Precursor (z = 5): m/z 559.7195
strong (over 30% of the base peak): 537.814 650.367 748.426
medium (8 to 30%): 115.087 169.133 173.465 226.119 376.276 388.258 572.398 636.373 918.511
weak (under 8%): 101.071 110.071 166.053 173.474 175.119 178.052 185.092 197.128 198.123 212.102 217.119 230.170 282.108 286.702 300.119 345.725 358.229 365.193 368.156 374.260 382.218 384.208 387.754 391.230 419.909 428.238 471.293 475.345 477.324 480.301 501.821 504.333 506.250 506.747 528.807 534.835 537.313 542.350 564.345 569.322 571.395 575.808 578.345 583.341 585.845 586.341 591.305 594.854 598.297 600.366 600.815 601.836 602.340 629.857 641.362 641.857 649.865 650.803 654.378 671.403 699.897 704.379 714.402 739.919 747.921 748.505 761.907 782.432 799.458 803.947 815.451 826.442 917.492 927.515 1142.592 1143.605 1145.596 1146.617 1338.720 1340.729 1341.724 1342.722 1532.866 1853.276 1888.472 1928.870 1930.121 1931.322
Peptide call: (tmt)-TSK(tmt)PSDPQPVPQRPNTETK(tmt)
Estimated probability: 0.98
Next best: none
Modifications: a TMT 6/10/11-plex tag on the N-terminus, a TMT 6/10/11-plex tag on K3 and a TMT 6/10/11-plex tag on K19; Elemental formula: C113[13C]12H207N30[15N]3O38; Monoisotopic mass: 2793.5593 Da; Precursor mass error: +0.6 ppm; Matched intensity: 66%; Cleavages seen: 11 of 18; Species: Chaetomium thermophilum; Observed mass: 2793.561 Da; Order not shown by the fragments: T1-K3, P4-S5, Q12-R13, P14-E17
Fragment matches: 376.276 = y1 | 477.324 = y2 | 918.511 = y6 | 601.836 = y8²⁺ | 699.897 = y10²⁺ | 388.258 = b3²⁺ | 480.301 = b5²⁺ | 537.814 = b6²⁺ | 586.341 = b7²⁺ | 650.367 = b8²⁺ | 748.426 = b10²⁺ | 803.947 = y12-NH3²⁺ | 471.293 = b5-H2O²⁺ | 528.807 = b6-H2O²⁺ | 641.362 = b8-H2O²⁺ | 641.857 = b8-NH3²⁺ | 739.919 = b10-NH3²⁺ | 169.133 = int PV-CO | 185.092 = int PS | 197.128 = int PV | 198.123 = int PQ-CO | 212.102 = int PN | 226.119 = int PQ | 282.108 = int PSD-H2O | 300.119 = int PSD | 382.218 = int PQR | 542.350 = int SK(tmt)P | 578.345 = int PVPQR | 101.071 = imm Q | 230.170 = whole tag

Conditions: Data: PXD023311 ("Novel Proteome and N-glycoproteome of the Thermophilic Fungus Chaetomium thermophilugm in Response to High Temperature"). Species sampled: Thermochaetoides thermophila. For digestion, trypsin was used. MS instrument: Q Exactive Plus | fragmentation: HCD.